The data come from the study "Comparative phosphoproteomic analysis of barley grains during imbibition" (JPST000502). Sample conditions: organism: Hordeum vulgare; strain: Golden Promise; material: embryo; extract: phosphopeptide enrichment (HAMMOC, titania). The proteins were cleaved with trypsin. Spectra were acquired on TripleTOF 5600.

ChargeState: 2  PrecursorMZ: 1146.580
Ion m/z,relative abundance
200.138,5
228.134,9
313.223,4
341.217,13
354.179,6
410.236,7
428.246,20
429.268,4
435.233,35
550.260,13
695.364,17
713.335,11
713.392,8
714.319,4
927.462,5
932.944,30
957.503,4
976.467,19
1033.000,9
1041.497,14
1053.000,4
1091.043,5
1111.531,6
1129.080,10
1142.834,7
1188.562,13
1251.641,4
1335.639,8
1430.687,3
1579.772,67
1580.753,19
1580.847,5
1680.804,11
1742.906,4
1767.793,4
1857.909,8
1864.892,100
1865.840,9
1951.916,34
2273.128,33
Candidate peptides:
1. NLLSPSTPFFFNTLYDPYR (strong, 90%)
Formula: C110H154N24O30 | Share of listed intensity explained: 80% | Backbone bonds with an ion: 12 of 18 | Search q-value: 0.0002 | Residues the ladder does not order: N1-L2, P5-S6, P8-F9, T13-L14, P17-R19
Interpreted peaks: 1864.892 (y15); 1579.772 (y12); 435.233 (y3); 1951.916 (y16); 932.944 (y15^2); 428.246 (b4); 976.467 (y16^2); 695.364 (b7-H2O); 1041.497 (y8); 341.217 (b3); 550.260 (y4); 1188.562 (y9); 713.335 (y5); 1680.804 (y13); 1033.000 (y17^2); 228.134 (b2); 713.392 (b7); 1857.909 (b16); 1335.639 (y10); 410.236 (b4-H2O); 200.138 (a2); 927.462 (y7); 1251.641 (b11); 1742.906 (b15); 313.223 (a3); 957.503 (b9)